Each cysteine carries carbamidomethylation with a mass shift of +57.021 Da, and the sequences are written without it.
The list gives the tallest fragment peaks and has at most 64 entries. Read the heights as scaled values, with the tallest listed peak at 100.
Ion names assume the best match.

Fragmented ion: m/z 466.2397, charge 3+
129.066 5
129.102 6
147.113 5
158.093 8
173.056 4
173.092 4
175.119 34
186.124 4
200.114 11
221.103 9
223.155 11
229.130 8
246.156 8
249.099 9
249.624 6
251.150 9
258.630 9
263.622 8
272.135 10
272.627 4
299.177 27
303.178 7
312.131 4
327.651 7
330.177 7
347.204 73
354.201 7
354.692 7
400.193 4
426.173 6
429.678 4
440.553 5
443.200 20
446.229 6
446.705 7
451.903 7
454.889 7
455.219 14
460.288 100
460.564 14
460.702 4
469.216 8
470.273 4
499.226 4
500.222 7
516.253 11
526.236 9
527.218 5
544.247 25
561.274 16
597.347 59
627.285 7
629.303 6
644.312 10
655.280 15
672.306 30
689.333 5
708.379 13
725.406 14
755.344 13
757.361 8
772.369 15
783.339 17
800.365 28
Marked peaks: y1 +R = 175.119, y2 +A = 246.156, y3 +T = 347.204, y4 +I = 460.288, y5 +H = 597.347, y5++ = 299.177, y6 +Q = 725.406, b1 +[Carbamyl]-R = 200.114, b3 +EN = 443.200, b4 +T = 544.247, b4++ = 272.627, b5 +Q = 672.306, b6 +Q = 800.365, b7++ +H = 469.216, y1-NH3 = 158.093, y2-NH3 = 229.130, y3-NH3 = 330.177, y6-NH3 = 708.379, y6-H2O++ = 354.201, y6-NH3++ = 354.692, b2-NH3 = 312.131, b3-NH3 = 426.173, b4-H2O = 526.236, b4-NH3 = 527.218, b4-H2O++ = 263.622, b5-NH3 = 655.280, b5-H2O++ = 327.651, b6-NH3 = 783.339, b7-NH3++ = 460.702, a4 = 516.253, a5 = 644.312, a6 = 772.369, parent-NH3+++ = 460.564, int. TA = 173.092, int. HI-CO = 223.155, int. HI = 251.150
Leading candidate: [Carbamyl]-RENTQQHITAR
Assignment confidence: secure, 99%
Modifications: carbamylation on the N-terminus; Calculated monoisotopic mass: 1395.6967 Da; Precursor mass error: +0.4 ppm; Matched intensity: 76%; Bonds covered: 9 of 10; Protein match: Cathepsin G (CTSG, P08311); Precursor neutral mass: 1395.697 Da; Order not shown by the fragments: E2-N3

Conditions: Material from Homo sapiens was analysed. The proteins underwent trypsin digestion. MS2 fragmentation method: HCD.